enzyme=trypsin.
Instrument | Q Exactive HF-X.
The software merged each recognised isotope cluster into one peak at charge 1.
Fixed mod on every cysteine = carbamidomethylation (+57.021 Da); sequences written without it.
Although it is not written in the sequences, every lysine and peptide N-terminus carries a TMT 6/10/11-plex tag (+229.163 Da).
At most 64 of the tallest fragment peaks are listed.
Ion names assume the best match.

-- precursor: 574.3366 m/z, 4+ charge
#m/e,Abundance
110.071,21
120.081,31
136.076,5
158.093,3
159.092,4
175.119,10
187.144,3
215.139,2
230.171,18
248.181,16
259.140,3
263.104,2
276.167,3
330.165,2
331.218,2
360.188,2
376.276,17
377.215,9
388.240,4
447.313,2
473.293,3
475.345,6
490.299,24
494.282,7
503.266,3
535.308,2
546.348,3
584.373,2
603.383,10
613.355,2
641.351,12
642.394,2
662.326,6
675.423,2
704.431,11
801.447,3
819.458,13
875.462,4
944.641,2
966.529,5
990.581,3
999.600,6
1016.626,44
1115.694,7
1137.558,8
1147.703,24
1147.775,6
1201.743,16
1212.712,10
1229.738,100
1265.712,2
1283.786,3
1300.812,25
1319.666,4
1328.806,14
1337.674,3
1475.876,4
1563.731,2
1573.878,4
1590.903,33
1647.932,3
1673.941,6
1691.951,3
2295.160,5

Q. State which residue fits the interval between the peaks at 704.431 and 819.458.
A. The difference is 115.027, which corresponds to asparagine (N) with deamidation, residue mass 115.027.

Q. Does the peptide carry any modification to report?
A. Yes, modified as follows: deamidation on N10.

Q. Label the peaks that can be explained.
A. 175.119 = y(1)+, 276.167 = y(2)+, 377.215 = y(3)+, 490.299 = y(4)+, 603.383 = y(5)+, 704.431 = y(6)+, 819.458 = y(7)+, 966.529 = y(8)+, 1016.626 = b(5)+, 1115.694 = b(6)+, 1229.738 = b(7)+, 1328.806 = b(8)+, 1475.876 = b(9)+, 1590.903 = b(10)+, 1691.951 = b(11)+, 158.093 = y(1)-NH3+, 259.140 = y(2)-NH3+, 360.188 = y(3)-NH3+, 801.447 = y(7)-H2O+, 999.600 = b(5)-NH3+, 1212.712 = b(7)-NH3+, 1573.878 = b(10)-NH3+, 1673.941 = b(11)-H2O+, 1201.743 = a(7)+, 1300.812 = a(8)+, 187.144 = internal TI-CO, 215.139 = internal TI, 263.104 = internal FN(+0.98), 330.165 = internal N(+0.98)TI, 120.081 = imm F, 230.171 = intact tag

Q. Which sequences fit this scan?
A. RKGTDVNVFN(+0.98)TILTTR
P(correct): 99%

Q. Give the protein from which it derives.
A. Annexin A1 (ANXA1, P04083), residues 213 to 228.

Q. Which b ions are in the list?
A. b5, b6, b7, b8, b9, b10 and b11.

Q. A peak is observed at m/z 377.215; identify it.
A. The ion at m/z 377.215 is y(3)+, corresponding to the last 3 residues (TTR), charge 1+.

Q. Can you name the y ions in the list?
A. y1, y2, y3, y4, y5, y6, y7 and y8.